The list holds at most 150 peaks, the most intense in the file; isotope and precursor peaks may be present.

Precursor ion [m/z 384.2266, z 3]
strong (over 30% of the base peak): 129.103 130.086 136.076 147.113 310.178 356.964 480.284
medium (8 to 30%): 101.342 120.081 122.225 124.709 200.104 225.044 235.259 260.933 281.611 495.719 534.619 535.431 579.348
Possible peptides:
1. KAQMIVGLYK - 90%
Modified residues: none | Chemical formula: C53H91N13O13S | Calculated monoisotopic mass: 1149.6580 Da | Matched intensity: 59% | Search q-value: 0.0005 | Protein's organism: Bacillus subtilis | Order not shown by the fragments: K1-I5, G7-L8
Ion assignments:
- y1-18, 129.10
- y1-17, 130.09
- Y immonium, 136.08
- y1, 147.11
- internal AQ, 200.10
- y2, 310.18
- y4, 480.28
- y5, 579.35

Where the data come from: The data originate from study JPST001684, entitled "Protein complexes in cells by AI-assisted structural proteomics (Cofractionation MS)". The sample originates from Bacillus subtilis subsp. subtilis str. 168. Proteins were cut into peptides with trypsin. Instrument of acquisition: Q Exactive.